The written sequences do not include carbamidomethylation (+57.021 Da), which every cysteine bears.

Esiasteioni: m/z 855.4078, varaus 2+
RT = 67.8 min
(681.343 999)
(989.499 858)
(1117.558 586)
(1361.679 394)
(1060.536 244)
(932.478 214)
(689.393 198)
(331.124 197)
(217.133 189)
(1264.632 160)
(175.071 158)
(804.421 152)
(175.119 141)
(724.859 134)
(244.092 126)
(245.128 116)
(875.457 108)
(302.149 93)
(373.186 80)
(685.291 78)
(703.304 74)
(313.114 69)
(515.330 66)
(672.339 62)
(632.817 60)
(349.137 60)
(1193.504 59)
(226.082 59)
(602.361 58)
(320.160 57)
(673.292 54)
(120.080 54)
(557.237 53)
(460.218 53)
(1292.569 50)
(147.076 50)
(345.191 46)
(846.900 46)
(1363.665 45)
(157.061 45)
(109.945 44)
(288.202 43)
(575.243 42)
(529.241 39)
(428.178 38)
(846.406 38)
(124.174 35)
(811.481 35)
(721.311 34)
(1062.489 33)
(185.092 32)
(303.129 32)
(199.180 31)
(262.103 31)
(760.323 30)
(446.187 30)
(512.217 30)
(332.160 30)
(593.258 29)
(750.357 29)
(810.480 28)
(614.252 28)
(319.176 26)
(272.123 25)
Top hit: SSSSPFGAGGADSSGGLIR 0.99
Chemical formula: C70H112N22O28; Theoretical neutral mass: 1708.8016 Da; Mass error: -0.3 ppm; Explained intensity: 86%; Cleavages seen: 15 of 18; From protein: Histidine-containing phosphotransfer protein (AXG93_2752s2180, A0A176VV06); Residues: 79-97; Protein's organism: Marchantia polymorpha; Precursor neutral mass: 1708.801 Da; Order not shown by the fragments: G15-L17
Fragment matches: 175.12 (y1), 288.20 (y2), 515.33 (y5), 602.36 (y6), 689.39 (y7), 804.42 (y8), 875.46 (y9), 932.48 (y10), 989.50 (y11), 1060.54 (y12), 1117.56 (y13), 1264.63 (y14), 632.82 (y14^2), 1361.68 (y15), 681.34 (y15^2), 724.86 (y16^2), 175.07 (b2), 262.10 (b3), 349.14 (b4), 446.19 (b5), 593.26 (b6), 721.31 (b8), 672.34 (y15-H2O^2), 157.06 (b2-H2O), 244.09 (b3-H2O), 331.12 (b4-H2O), 428.18 (b5-H2O), 575.24 (b6-H2O), 703.30 (b8-H2O), 760.32 (b9-H2O), 147.08 (a2), 846.41 (prec-H2O^2), 846.90 (prec-NH3^2), 185.09 (int(SP)), 217.13 (int(PF-CO)), 245.13 (int(PF)), 272.12 (int(SSP)), 302.15 (int(PFG)), 332.16 (int(SPF)), 373.19 (int(PFGA)), 120.08 (Imm-F)

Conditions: Sample source (organism): Marchantia polymorpha. Experimental condition: run type: fraction series; material: thallus with rhizoids; pooled conditions: Tak-1, Tak-2, Mpfer-1, Mpmri-1; extract: strong cation exchange fractionation; fraction: SCX fraction 6. Cleaved with trypsin. MS/MS on Q Exactive Plus, fragmentation by HCD.